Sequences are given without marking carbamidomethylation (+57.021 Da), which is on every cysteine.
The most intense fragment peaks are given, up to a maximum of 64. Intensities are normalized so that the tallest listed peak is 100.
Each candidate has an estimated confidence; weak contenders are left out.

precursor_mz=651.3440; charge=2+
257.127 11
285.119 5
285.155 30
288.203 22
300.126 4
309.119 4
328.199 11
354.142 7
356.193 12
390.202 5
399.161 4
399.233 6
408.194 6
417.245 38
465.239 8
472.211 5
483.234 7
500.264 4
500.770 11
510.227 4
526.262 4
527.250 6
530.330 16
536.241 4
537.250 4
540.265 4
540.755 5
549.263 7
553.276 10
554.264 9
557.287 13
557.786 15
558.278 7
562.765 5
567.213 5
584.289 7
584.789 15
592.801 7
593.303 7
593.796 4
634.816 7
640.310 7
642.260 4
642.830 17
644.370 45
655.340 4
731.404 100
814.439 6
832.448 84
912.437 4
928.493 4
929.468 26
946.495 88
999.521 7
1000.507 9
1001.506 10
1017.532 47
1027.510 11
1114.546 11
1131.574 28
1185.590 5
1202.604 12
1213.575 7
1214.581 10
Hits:
1) VANANTSNIELR (0.99)
Elemental formula: C53H92N18O20
Cleavages seen: 10 of 11
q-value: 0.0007
Source protein: Endo-1,4-beta-xylanase Z (xynZ, P10478)
Protein positions: 354-365
Protein's organism: Acetivibrio thermocellus
Precursor neutral mass: 1300.673 Da
Peak assignments:
257.127 11 ?
285.119 5 ?
285.155 30 b3
288.203 22 y2
300.126 4 ?
309.119 4 ?
328.199 11 a4
354.142 7 ?
356.193 12 b4
390.202 5 ?
399.161 4 ?
399.233 6 y3-H2O
408.194 6 ?
417.245 38 y3
465.239 8 y8-NH3^2+
472.211 5 ?
483.234 7 ?
500.264 4 y9-H2O^2+
500.770 11 ?
510.227 4 ?
526.262 4 ?
527.250 6 ?
530.330 16 y4
536.241 4 ?
537.250 4 ?
540.265 4 ?
540.755 5 ?
549.263 7 ?
553.276 10 b6-H2O
554.264 9 ?
557.287 13 y10-H2O^2+
557.786 15 y10-H2O^2+ 13C
558.278 7 ?
562.765 5 ?
567.213 5 ?
584.289 7 ?
584.789 15 ?
592.801 7 y11-H2O^2+
593.303 7 y11-H2O^2+ 13C
593.796 4 ?
634.816 7 ?
640.310 7 b7-H2O
642.260 4 ?
642.830 17 prec-NH3^2+
644.370 45 y5
655.340 4 ?
731.404 100 y6
814.439 6 y7-H2O
832.448 84 y7
912.437 4 ?
928.493 4 ?
929.468 26 y8-NH3
946.495 88 y8
999.521 7 y9-H2O
1000.507 9 y9-NH3
1001.506 10 y9-NH3 13C
1017.532 47 y9
1027.510 11 ?
1114.546 11 y10-NH3
1131.574 28 y10
1185.590 5 y11-NH3
1202.604 12 y11
1213.575 7 ?
1214.581 10 ?

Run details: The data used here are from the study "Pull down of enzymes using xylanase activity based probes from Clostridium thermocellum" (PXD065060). The sample is from Acetivibrio thermocellus DSM 2360. Conditions of this sample: strain: DSM 2360; material: secretome; medium: MTC medium with cellobiose. Proteins were cut into peptides with trypsin. Measurements were performed with timsTOF HT as the instrument.